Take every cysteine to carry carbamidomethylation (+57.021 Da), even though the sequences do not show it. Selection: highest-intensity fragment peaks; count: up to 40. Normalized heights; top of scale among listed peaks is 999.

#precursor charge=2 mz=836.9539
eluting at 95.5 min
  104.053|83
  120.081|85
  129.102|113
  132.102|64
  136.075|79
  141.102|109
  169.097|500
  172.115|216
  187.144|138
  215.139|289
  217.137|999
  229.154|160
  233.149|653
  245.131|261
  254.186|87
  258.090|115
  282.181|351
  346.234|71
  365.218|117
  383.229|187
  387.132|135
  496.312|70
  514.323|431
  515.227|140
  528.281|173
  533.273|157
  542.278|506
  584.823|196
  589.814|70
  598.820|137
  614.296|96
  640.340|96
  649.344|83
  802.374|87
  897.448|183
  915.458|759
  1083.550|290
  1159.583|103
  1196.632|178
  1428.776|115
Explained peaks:
m/z 132.102: y1 +L
m/z 233.149: y2 +T
m/z 346.234: y3 +I
m/z 514.323: y5 +PA
m/z 1428.776: y13
m/z 245.131: b2 +MI
m/z 1159.583: b10
m/z 215.139: y2-H2O
m/z 496.312: y5-H2O
m/z 217.137: a2
m/z 282.181: int. LPA
m/z 383.229: int. TLPA
m/z 387.132: int. PCE
m/z 515.227: int. PCEK
m/z 614.296: int. PCEKV
m/z 104.053: Imm-M
Peptide matches:
- MIPCEKVSTLPAITL, probability 90%
Elemental formula: C74H129N17O22S2; Theoretical neutral mass: 1671.8940 Da; Mass error: -0.4 ppm; Matched intensity: 47%; Cleavages seen: 5 of 14; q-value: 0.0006; Protein: Cathepsin D (CTSD, P07339); Location: 326-340; Protein's organism: Homo sapiens; Measured neutral mass: 1671.893 Da; Order not fixed by the main ion series: M1-I2, P3-L10, P11-A12

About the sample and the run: Sample organism: Homo sapiens. Recorded for this sample: material: prefrontal cortex, sarkosyl-insoluble filament extract; clinical group: FTLD-TDP type C; extract: sarkosyl-insoluble, chymotrypsin digest; fraction: 1. Protein digestion was performed with chymotrypsin. The spectra come from Q Exactive Plus, and fragmentation was by HCD.